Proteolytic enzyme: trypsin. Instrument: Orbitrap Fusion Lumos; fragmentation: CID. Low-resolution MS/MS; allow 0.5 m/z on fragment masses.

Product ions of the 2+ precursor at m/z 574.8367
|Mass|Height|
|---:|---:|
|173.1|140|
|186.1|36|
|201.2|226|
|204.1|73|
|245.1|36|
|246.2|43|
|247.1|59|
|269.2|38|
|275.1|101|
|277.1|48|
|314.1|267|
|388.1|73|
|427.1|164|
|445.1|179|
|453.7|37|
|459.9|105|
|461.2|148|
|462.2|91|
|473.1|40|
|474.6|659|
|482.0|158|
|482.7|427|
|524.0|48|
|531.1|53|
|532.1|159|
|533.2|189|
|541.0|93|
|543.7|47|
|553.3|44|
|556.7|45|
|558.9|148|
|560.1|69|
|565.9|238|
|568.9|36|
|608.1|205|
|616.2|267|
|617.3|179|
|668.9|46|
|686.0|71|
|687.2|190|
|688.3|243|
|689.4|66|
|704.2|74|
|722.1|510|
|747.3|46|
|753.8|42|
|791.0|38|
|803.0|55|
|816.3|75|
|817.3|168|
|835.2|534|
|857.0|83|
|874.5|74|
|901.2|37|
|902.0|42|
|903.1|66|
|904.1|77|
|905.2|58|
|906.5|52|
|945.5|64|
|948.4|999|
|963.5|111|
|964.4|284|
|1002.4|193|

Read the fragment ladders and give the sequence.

Given a precursor m/z of 574.8367 and a charge of 2+, the neutral mass equals 1147.659 Da.

y ladder (C-terminus first), start = water + proton (19.018):
y2 204.1: +185.1 = a gap that could be A + N, or G + K/Q
y3 275.1: +71.0 = A
y4 388.1: +113.0 = L/I
y5 445.1: +57.0 = G
y6 608.1: +163.0 = Y
y7 722.1: +114.0 = N
y8 835.2: +113.1 = L/I
y9 948.4: +113.2 = L/I
From the last y ion up to MH+: 200.3 = a gap that could be A + E, or L/I + S, or T + V

b ladder, read from the N-terminal end, beginning with a proton (1.007):
b2 201.2: +200.2 = a gap that could be A + E, or L/I + S, or T + V
b3 314.1: +112.9 = L/I
b4 427.1: +113.0 = L/I
b5 541.0: +113.9 = N
b 874.5: +333.5 = a gap that could be F + W, or M(+15.99) + W
b 945.5: +71.0 = A
b 1002.4: +56.9 = G
Difference between MH+ less water and the last b ion: 128.3 = K/Q

Reading, N- to C-terminus: {200.2}LLNYGLAG(K/Q) (unresolved stretches are given as masses). I and L are not distinguished.

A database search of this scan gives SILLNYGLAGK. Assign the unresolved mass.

- SI: calculated 200.116, observed 200.2
Calculated mass 1147.660 Da; observed 1147.659 Da.

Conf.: 0.99
Annotated peaks: 173.1 a(2)+, 201.2 b(2)+, 204.1 y(2)+, 275.1 y(3)+, 314.1 b(3)+, 388.1 y(4)+, 427.1 b(4)+, 445.1 y(5)+, 474.6 y(9)++, 531.1 y(10)++, 541.0 b(5)+, 565.9 precursor-H2O++, 608.1 y(6)+, 687.2 b(6)-NH3+, 722.1 y(7)+, 835.2 y(8)+, 874.5 b(8)+, 945.5 b(9)+, 948.4 y(9)+, 1002.4 b(10)+